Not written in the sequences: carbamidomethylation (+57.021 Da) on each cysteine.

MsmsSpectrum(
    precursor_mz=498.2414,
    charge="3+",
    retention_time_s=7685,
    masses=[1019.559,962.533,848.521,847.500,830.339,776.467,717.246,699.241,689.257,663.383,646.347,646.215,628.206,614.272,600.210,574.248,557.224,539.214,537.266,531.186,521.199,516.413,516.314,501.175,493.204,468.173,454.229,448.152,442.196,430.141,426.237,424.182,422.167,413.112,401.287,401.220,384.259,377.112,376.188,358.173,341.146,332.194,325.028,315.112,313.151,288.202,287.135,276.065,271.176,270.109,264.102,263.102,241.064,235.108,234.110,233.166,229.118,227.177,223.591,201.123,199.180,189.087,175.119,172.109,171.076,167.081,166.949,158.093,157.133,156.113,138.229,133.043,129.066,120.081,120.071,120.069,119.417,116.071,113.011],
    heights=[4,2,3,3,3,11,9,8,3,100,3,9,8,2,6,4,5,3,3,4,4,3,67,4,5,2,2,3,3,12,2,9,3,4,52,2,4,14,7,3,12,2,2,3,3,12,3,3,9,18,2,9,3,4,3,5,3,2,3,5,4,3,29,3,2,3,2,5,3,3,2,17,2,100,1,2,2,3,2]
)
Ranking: {"TDCPGDALFDLLR": "near certain"}
Modified residues: only the fixed ones
Monoisotopic mass: 1491.7028 Da
Protein match: N-acetylmuramoyl-L-alanine amidase (PGLYRP2, Q96PD5)
Measured neutral mass: 1491.702 Da
Order taken from the database: T1-C3
Matched peaks: 120.081 F immonium, 133.043 C(cam) immonium, 158.093 y1-NH3, 175.119 y1, 189.087 a2, 199.180 int. LL-CO, 201.123 int. DL-CO, 227.177 int. LL, 229.118 int. DL, 235.108 int. FD-CO, 263.102 int. FD, 270.109 int. PGD, 271.176 y2-NH3, 276.065 int. DC, 288.202 y2, 315.112 int. CPG, 332.194 y5(2+), 341.146 int. PGDA, 376.188 int. LFD, 377.112 b3, 384.259 y3-NH3, 401.287 y3, 430.141 int. DCPG, 454.229 int. PGDAL, 516.314 y4, 531.186 b5, 628.206 b6-H2O, 646.215 b6, 646.347 y5-NH3, 663.383 y5, 689.257 a7, 699.241 b7-H2O, 717.246 b7, 776.467 y6, 830.339 b8, 847.500 y7, 962.533 y8, 1019.559 y9

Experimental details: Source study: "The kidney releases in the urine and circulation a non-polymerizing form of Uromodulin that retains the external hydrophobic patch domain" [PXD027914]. Taxonomy: Homo sapiens. Immunoprecipitation with anti-THP+EHP antibody; urea denaturation, TCEP reduction, chloroacetamide alkylation, PNGase F deglycosylation, trypsin/LysC or chymotrypsin digestion, C18 cleanup; Orbitrap Fusion Lumos (CID or EThcD) or Exploris 480 with FAIMS. Sample conditions: material: urine; method: Orbitrap Exploris 480, FAIMS 3 compensation voltages, 180 min gradient. The proteins were cleaved with trypsin. Fragmentation type: HCD.